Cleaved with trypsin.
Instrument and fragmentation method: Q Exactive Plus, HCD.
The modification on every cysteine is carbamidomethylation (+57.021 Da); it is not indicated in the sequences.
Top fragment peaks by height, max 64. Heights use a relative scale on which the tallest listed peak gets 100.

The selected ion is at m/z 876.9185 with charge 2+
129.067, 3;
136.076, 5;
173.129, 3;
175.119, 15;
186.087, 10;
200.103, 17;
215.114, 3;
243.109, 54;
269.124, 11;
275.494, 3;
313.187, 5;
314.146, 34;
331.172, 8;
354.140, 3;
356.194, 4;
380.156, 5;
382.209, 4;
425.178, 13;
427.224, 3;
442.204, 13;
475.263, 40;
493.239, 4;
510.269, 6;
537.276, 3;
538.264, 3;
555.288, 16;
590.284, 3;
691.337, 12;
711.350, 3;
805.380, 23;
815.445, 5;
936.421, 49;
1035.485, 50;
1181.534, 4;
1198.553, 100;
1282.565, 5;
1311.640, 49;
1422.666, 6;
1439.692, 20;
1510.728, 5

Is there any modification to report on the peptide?
No, there is none to report.

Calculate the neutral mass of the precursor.
1751.822 Da, calculated as (m/z − 1.00728) × 2.

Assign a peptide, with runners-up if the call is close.
1. GGQAQIYVMNTDGSGVR: 99%

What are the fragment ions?
| m/z | ion |
|---|---|
| 1198.553 | y11+ |
| 243.109 | b3+ |
| 1035.485 | y10+ |
| 936.421 | y9+ |
| 1311.640 | y12+ |
| 475.263 | y5+ |
| 314.146 | b4+ |
| 805.380 | y8+ |
| 1439.692 | y13+ |
| 200.103 | QA internal |
| 555.288 | b6+ |
| 175.119 | y1+ |
| 442.204 | b5+ |
| 425.178 | b5-NH3+ |
| 691.337 | y7+ |
| 186.087 | GQ internal |
| 1422.666 | y13-NH3+ |
| 136.076 | immonium Y |
| 313.187 | AQI internal |
| 1510.728 | y14+ |
| 1181.534 | y11-NH3+ |
| 538.264 | b6-NH3+ |
| 711.350 | y13-H2O++ |
| 215.114 | a3+ |
| 590.284 | y6+ |
| 537.276 | b6-H2O+ |

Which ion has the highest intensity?
The peak at m/z 1198.553 is assigned to y11+, which represents the last 11 residues (YVMNTDGSGVR), charge 1+.